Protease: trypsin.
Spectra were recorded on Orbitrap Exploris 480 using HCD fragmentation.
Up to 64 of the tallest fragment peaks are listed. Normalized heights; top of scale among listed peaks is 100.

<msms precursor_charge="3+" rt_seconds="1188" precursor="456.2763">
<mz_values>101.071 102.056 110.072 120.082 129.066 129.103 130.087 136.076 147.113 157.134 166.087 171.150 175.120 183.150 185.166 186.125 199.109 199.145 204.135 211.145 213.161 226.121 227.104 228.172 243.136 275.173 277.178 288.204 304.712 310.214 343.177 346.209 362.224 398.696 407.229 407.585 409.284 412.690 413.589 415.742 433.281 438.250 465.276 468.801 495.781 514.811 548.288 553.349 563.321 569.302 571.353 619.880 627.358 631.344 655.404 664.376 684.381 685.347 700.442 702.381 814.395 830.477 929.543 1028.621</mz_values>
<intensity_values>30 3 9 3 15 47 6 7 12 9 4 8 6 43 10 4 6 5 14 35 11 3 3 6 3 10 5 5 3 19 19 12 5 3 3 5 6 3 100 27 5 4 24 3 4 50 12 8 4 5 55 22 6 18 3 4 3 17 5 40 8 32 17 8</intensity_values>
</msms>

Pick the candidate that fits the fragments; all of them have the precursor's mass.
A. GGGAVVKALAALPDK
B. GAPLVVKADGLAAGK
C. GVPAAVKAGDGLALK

Answer B: GAPLVVKADGLAAGK. Matched b and y ions by option: 3 for A, 17 for B and 2 for C.

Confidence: confident, 99%
Ions assigned:
  101.071 a2
  129.066 b2
  129.103 y1-18
  130.087 y1-17
  147.113 y1
  171.150 internal VV-28
  183.150 internal PL-28
  185.166 internal LV-28
  186.125 y2-18
  199.145 internal VV
  204.135 y2
  211.145 internal PL
  213.161 internal LV
  226.121 b3
  228.172 internal VK
  275.173 y3
  310.214 internal PLV
  343.177 y8-17^2
  346.209 y4
  407.229 y9-17^2
  409.284 internal PLVV
  413.589 y13^3
  415.742 y9^2
  465.276 y10^2
  514.811 y11^2
  571.353 y12^2
  619.880 y13^2
  631.344 y7
  655.404 y14^2
  702.381 y8
  830.477 y9
  929.543 y10
  1028.621 y11